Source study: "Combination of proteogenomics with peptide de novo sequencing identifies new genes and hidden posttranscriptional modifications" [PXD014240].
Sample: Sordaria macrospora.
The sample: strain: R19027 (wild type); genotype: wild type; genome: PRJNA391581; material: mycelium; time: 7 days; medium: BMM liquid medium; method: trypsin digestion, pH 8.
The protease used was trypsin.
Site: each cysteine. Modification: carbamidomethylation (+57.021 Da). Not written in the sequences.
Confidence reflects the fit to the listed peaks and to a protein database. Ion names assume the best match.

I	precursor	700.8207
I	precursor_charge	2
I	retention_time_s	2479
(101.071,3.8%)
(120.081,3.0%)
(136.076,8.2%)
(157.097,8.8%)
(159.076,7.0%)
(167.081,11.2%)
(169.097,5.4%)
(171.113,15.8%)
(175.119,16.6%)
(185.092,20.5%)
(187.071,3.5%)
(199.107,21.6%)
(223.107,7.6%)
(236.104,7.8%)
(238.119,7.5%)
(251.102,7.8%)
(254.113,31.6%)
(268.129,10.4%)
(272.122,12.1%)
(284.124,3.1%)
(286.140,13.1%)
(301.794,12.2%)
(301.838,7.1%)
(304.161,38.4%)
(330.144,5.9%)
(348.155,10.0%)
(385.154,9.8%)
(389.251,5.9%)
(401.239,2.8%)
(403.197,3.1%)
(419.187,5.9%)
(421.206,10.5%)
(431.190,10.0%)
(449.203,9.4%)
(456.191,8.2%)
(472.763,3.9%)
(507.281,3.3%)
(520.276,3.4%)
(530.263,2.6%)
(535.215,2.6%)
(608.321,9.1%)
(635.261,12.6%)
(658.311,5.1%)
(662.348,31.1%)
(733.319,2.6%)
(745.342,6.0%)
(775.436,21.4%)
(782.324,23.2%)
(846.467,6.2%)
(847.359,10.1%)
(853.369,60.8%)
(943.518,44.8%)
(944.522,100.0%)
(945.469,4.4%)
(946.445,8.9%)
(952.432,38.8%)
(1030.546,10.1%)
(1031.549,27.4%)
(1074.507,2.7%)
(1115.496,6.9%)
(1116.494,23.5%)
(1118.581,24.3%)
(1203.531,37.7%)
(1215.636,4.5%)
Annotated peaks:
175.119	y(1)
304.161	y(2)
419.187	y(3)
635.261	y(5)
782.324	y(6)
853.369	y(7)
952.432	y(8)
1115.496	y(9)
199.107	b(2)
286.140	b(3)
449.203	b(4)
268.129	b(3)-18
431.190	b(4)-18
530.263	b(5)-18
171.113	a(2)
421.206	a(4)
330.144	internal PSY-18
348.155	internal PSY
120.081	Imm-F
136.076	Imm-Y
Proposed sequence: TPSYVAFTDDER, almost certain
Formula: C61H89N15O23; Monoisotopic mass: 1399.6256 Da; Precursor error: +0.9 ppm; Bond coverage: 9 of 11; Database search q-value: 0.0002; Protein: Endoplasmic reticulum chaperone BiP (SMACR_06157, A0A8S8ZYZ2); Protein's organism: Sordaria macrospora; Neutral mass: 1399.627 Da; Specificity: one end was not made by the enzyme; Residues the ladder does not order: T1-P2, T8-D9